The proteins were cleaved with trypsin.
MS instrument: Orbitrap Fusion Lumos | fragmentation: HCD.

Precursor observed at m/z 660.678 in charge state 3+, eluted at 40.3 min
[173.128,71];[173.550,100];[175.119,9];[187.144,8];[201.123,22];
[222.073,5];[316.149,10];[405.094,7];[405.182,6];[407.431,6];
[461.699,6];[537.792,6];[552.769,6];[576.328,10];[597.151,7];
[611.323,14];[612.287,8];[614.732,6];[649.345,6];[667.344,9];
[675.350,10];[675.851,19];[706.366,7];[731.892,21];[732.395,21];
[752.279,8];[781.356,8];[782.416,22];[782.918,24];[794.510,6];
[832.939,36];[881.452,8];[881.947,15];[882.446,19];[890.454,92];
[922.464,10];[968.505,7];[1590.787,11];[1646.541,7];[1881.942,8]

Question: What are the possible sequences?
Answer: SLDTTLQFPYKEPERR
How sure: 0.99

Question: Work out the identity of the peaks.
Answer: y14^2+ at 890.454; a2 at 173.128; y13^2+ at 832.939; y12^2+ 13C at 782.918; b2 at 201.123; y12^2+ at 782.416; y11^2+ 13C at 732.395; y11^2+ at 731.892; y14-NH3^2+ 13C at 882.446; y14-NH3^2+ at 881.947; y9^2+ at 611.323; y10^2+ at 675.350; b3 at 316.149; y1 at 175.119; y14-H2O^2+ at 881.452; y8^2+ at 537.792

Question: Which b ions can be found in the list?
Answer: b2 and b3.